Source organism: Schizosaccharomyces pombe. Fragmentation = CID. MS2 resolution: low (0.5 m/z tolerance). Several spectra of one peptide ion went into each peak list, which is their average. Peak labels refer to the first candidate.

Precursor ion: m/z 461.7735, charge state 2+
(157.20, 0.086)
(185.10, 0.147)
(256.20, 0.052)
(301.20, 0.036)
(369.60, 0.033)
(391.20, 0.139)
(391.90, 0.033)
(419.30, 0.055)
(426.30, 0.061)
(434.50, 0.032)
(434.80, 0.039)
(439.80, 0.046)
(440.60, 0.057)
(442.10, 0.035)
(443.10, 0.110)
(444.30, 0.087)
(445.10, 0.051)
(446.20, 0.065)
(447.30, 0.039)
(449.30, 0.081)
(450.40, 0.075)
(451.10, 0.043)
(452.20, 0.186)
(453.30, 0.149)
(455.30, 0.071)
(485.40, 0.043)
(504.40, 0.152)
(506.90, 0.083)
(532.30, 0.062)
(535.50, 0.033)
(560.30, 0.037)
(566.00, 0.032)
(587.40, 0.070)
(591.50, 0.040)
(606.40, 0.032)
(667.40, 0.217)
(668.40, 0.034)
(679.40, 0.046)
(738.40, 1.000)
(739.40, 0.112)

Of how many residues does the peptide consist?
The peptide has 8 residues.

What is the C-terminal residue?
K = lysine.

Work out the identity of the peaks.
y3 +FPK: 391.20
y4 +I: 504.40
y5 +Y: 667.40
y6 +A: 738.40
y7²⁺ +L: 426.30
b2 +AL: 185.10
b3 +A: 256.20
b4 +Y: 419.30
b5 +I: 532.30
b6 +F: 679.40
a2: 157.20
y5+i: 668.40
y6+i: 739.40

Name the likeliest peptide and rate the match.
ALAYIFPK
Estimated confidence: 0.99